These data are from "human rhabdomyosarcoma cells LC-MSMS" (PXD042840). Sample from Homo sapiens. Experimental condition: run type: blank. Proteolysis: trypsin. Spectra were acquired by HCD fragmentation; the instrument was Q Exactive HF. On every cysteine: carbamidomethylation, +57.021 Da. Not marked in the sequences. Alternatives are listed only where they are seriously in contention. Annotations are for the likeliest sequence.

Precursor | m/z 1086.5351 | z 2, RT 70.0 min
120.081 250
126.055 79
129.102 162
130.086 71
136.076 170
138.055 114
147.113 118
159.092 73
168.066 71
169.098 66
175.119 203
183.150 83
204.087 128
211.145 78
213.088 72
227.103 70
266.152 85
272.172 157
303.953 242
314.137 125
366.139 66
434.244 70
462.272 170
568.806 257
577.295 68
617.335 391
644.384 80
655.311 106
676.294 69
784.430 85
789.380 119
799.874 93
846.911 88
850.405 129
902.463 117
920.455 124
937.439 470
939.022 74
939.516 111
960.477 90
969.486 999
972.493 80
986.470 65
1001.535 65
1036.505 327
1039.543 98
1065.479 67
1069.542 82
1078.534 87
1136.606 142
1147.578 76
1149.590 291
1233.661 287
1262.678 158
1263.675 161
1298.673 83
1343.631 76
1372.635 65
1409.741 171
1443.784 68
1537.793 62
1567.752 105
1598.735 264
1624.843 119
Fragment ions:
| m/z | ion |
|---|---|
| 969.486 | y17++ |
| 937.439 | y8+ |
| 1036.505 | y9+ |
| 1149.590 | y10+ |
| 120.081 | immonium F |
| 175.119 | y1+ |
| 1409.741 | y12+ |
| 462.272 | y4+ |
| 1263.675 | y11+ iso1 |
| 1262.678 | y11+ |
| 850.405 | y7+ |
| 314.137 | int(PN(deam)T) |
| 1624.843 | y14+ |
| 960.477 | y17-H2O++ |
| 159.092 | immonium W |
| 676.294 | int(PN(deam)TSQF) |
| 577.295 | y5+ |
| 1537.793 | y13+ |
Proposed sequence: FSPN(deam)TSQFLLVSSWDTSVR
ID confidence: high
Formula: C98H146N24O32 | Calculated mass: 2171.0535 Da | Precursor mass error: +1.0 ppm | Bond coverage: 12 of 18 | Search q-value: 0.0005 | Species: Homo sapiens | Observed mass: 2171.056 Da | Residues the ladder does not order: F1-S2, P3-T5, S13-W14, T16-V18